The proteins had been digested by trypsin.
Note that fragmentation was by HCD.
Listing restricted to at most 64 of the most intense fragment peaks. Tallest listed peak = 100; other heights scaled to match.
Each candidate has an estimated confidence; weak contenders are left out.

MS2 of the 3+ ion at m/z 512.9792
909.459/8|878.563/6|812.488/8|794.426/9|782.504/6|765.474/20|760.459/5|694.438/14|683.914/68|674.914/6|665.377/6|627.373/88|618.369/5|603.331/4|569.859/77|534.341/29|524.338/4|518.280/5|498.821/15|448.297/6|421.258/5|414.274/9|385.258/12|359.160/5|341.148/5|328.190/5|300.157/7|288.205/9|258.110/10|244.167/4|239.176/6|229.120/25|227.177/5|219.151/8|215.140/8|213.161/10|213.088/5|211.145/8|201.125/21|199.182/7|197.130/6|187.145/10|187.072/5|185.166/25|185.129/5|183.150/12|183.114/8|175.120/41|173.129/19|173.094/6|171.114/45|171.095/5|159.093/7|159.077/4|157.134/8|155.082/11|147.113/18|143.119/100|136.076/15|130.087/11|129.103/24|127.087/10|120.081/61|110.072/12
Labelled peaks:
143.119: a2+
627.373: y12++
569.859: y11++
683.914: y13++
171.114: b2+
175.120: y1+
534.341: y10++
229.120: ID internal
185.166: VI-CO internal
201.125: ID-CO internal
765.474: y7-NH3+
498.821: y9++
694.438: y6-NH3+
183.150: PL-CO internal
385.258: y3+
155.082: AT-H2O internal
187.145: TI-CO internal
258.110: DAA internal
213.161: VI internal
288.205: y2+
215.140: TI internal
157.134: IA-CO internal
211.145: PL internal
300.157: IDA internal
173.094: AT internal
197.130: TI-H2O internal
782.504: y7+
674.914: y13-H2O++
878.563: y8-NH3+
448.297: y8++
359.160: DAAT internal
187.072: DA internal
185.129: IA internal
618.369: y12-H2O++
328.190: VID internal
524.338: y4-NH3+
159.077: DA-CO internal
Interpretation: AVIDAATIAGLRPLR [secure, 99%]
Chemical formula: C68H121N21O19; Theoretical neutral mass: 1535.9148 Da; Mass error: +0.7 ppm; Share of listed intensity explained: 72%; Backbone bonds with an ion: 10 of 14; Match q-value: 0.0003; Measured neutral mass: 1535.916 Da; Order not fixed by the main ion series: A1-V2, A9-R12